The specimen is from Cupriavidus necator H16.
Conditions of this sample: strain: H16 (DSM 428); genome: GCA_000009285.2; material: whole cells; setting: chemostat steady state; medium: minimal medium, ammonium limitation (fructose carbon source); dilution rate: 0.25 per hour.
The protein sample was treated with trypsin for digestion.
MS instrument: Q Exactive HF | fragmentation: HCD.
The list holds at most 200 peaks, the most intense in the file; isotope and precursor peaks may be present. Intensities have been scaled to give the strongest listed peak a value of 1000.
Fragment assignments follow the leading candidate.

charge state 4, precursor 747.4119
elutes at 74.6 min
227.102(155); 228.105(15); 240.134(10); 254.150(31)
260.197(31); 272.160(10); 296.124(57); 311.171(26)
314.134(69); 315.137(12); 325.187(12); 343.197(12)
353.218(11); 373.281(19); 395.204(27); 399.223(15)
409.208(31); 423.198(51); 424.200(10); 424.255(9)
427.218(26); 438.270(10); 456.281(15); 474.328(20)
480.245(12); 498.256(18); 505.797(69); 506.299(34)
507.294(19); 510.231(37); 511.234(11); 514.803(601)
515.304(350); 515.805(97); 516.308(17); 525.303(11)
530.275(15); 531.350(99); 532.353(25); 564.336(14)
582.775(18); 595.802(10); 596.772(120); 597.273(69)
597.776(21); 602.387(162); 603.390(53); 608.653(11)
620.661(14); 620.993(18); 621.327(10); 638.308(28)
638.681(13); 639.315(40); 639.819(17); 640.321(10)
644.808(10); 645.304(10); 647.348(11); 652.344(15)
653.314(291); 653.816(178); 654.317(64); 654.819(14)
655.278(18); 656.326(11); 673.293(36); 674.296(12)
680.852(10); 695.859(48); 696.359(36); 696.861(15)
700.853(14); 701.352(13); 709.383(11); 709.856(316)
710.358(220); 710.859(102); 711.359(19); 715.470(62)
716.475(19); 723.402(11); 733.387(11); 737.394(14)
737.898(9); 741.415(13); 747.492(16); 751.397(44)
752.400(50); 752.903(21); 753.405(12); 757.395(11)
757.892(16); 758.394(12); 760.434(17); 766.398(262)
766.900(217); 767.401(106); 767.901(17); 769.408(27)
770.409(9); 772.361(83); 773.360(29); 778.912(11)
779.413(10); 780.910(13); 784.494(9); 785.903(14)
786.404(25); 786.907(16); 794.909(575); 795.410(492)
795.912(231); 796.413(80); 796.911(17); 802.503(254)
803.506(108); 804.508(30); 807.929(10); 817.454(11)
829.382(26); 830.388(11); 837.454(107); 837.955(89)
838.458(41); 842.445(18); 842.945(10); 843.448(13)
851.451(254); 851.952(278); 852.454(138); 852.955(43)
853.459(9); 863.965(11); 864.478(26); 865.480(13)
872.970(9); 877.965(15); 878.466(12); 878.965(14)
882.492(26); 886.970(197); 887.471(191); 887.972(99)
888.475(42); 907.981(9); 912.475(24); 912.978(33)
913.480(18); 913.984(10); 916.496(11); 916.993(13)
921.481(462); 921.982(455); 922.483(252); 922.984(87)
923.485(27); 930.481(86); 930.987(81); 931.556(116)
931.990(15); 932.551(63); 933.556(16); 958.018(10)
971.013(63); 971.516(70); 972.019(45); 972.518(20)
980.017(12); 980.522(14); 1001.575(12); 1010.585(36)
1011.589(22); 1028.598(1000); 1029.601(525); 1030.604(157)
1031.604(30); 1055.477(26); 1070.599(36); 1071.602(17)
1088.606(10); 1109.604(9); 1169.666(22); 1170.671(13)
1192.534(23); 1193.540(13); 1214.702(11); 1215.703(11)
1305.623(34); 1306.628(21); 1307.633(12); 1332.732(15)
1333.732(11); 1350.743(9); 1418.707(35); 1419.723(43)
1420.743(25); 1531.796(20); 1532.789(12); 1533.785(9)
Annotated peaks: [(260.197, "y2 +LK"), (373.281, "y3 +L"), (474.328, "y4 +T"), (531.350, "y5 +G"), (602.387, "y6 +A"), (715.470, "y7 +I"), (802.503, "y8 +S"), (1028.598, "y10 +PE"), (514.803, "y10 2+"), (564.336, "y11 2+ +V"), (1214.702, "y12 +S"), (423.198, "b4"), (510.231, "b5 +S"), (673.293, "b6 +Y"), (772.361, "b7 +V"), (829.382, "b8 +G"), (1055.477, "b10 +PE"), (1192.534, "b11 +H"), (596.772, "b11 2+"), (1305.623, "b12 +L"), (653.314, "b12 2+"), (1418.707, "b13 +L"), (709.856, "b13 2+"), (1531.796, "b14 +I"), (766.398, "b14 2+"), (794.909, "b15 2+ +G"), (530.275, "b15 3+"), (851.451, "b16 2+ +L"), (886.970, "b17 2+ +A"), (930.481, "b18 2+ +S"), (620.661, "b18 3+"), (980.017, "b19 2+ +V"), (784.494, "y8-H2O"), (1010.585, "y10-H2O"), (505.797, "y10-H2O 2+"), (655.278, "b6-H2O"), (700.853, "b13-H2O 2+"), (757.395, "b14-H2O 2+"), (785.903, "b15-H2O 2+"), (842.445, "b16-H2O 2+"), (877.965, "b17-H2O 2+"), (921.481, "b18-H2O 2+"), (971.013, "b19-H2O 2+"), (395.204, "a4"), (227.102, "int. PE"), (254.150, "int. VGP"), (272.160, "int. LAS"), (296.124, "int. PES-H2O"), (314.134, "int. PES"), (343.197, "int. IAGT"), (427.218, "int. PESI"), (498.256, "int. PESIA"), (228.105, "int. PE isotope"), (315.137, "int. PES isotope"), (424.200, "b4 isotope"), (506.299, "y10-H2O 2+ isotope"), (511.234, "b5 isotope"), (515.304, "y10 2+ isotope"), (515.805, "y10 2+ 2nd isotope"), (516.308, "y10 2+ 3rd isotope"), (532.353, "y5 isotope"), (597.273, "b11 2+ isotope"), (597.776, "b11 2+ 2nd isotope"), (603.390, "y6 isotope"), (620.993, "b18 3+ isotope"), (621.327, "b18 3+ 2nd isotope"), (653.816, "b12 2+ isotope"), (654.317, "b12 2+ 2nd isotope"), (654.819, "b12 2+ 3rd isotope"), (674.296, "b6 isotope"), (701.352, "b13-H2O 2+ isotope"), (710.358, "b13 2+ isotope"), (710.859, "b13 2+ 2nd isotope"), (711.359, "b13 2+ 3rd isotope"), (716.475, "y7 isotope"), (757.892, "b14-H2O 2+ isotope"), (758.394, "b14-H2O 2+ 2nd isotope"), (766.900, "b14 2+ isotope"), (767.401, "b14 2+ 2nd isotope"), (767.901, "b14 2+ 3rd isotope"), (773.360, "b7 isotope"), (786.404, "b15-H2O 2+ isotope"), (786.907, "b15-H2O 2+ 2nd isotope"), (795.410, "b15 2+ isotope"), (795.912, "b15 2+ 2nd isotope"), (796.413, "b15 2+ 3rd isotope"), (803.506, "y8 isotope"), (804.508, "y8 2nd isotope"), (830.388, "b8 isotope"), (842.945, "b16-H2O 2+ isotope"), (843.448, "b16-H2O 2+ 2nd isotope"), (851.952, "b16 2+ isotope"), (852.454, "b16 2+ 2nd isotope"), (852.955, "b16 2+ 3rd isotope"), (878.466, "b17-H2O 2+ isotope"), (878.965, "b17-H2O 2+ 2nd isotope"), (887.471, "b17 2+ isotope"), (887.972, "b17 2+ 2nd isotope"), (888.475, "b17 2+ 3rd isotope"), (921.982, "b18-H2O 2+ isotope"), (922.483, "b18-H2O 2+ 2nd isotope"), (922.984, "b18-H2O 2+ 3rd isotope"), (930.987, "b18 2+ isotope"), (971.516, "b19-H2O 2+ isotope"), (972.019, "b19-H2O 2+ 2nd isotope"), (972.518, "b19-H2O 2+ 3rd isotope"), (980.522, "b19 2+ isotope"), (1011.589, "y10-H2O isotope"), (1029.601, "y10 isotope"), (1030.604, "y10 2nd isotope"), (1031.604, "y10 3rd isotope"), (1193.540, "b11 isotope"), (1215.703, "y12 isotope"), (1306.628, "b12 isotope"), (1307.633, "b12 2nd isotope"), (1532.789, "b14 isotope"), (1533.785, "b14 2nd isotope")]
Putative IDs:
  DLGHSYVGPEHLLIGLASVPESIAGTLLK (99%)
Mods: none
Chemical formula: C136H220N34O41
Monoisotopic mass: 2985.6175 Da
Precursor error: +0.3 ppm
Bonds covered: 22 of 28
Source protein: ATP-dependent Clp protease ATP-binding subunit (clpC2, Q0K1F3)
Species: Cupriavidus necator
Precursor neutral mass: 2985.618 Da